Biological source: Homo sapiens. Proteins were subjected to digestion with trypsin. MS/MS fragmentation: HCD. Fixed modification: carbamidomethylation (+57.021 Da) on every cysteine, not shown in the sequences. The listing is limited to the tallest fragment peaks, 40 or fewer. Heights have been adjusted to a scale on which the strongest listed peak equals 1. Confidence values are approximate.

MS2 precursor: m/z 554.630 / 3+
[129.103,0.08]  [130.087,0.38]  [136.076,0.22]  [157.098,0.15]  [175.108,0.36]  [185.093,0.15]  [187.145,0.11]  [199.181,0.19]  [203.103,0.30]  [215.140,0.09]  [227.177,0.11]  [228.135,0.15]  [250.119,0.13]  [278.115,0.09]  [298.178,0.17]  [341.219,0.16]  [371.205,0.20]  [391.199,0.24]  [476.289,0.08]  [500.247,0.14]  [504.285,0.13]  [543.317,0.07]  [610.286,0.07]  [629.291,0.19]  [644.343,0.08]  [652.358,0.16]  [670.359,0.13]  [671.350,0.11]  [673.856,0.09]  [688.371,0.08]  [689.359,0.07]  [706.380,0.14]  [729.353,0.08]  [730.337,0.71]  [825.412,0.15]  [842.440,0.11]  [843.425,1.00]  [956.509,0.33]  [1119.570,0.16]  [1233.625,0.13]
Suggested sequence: TTLLNYILTEQ[Deamidated]HSK [very high, 99%]
Modifications: deamidation on Q11; Formula: C74H120N18O25; Share of listed intensity explained: 87%; Order not shown by the fragments: H12-K14
Interpreted peaks: 129.103 [y1-H2O] | 130.087 [y1-NH3] | 136.076 [imm. Y] | 175.108 [a2] | 185.093 [b2-H2O] | 187.145 [int(TL-CO)] | 199.181 [int(LL-CO)] | 203.103 [b2] | 215.140 [int(TL)] | 227.177 [int(LL)] | 228.135 [int(LN)] | 250.119 [int(NY-CO)] | 278.115 [int(NY)] | 298.178 [b3-H2O] | 341.219 [int(LLN)] | 371.205 [y3] | 391.199 [int(LNY)] | 500.247 [y4] | 504.285 [int(LLNY)] | 543.317 [b5] | 629.291 [y5] | 673.856 [y11++] | 688.371 [b6-H2O] | 689.359 [b6-NH3] | 706.380 [b6] | 730.337 [y6] | 825.412 [y7-H2O] | 843.425 [y7] | 956.509 [y8] | 1119.570 [y9] | 1233.625 [y10]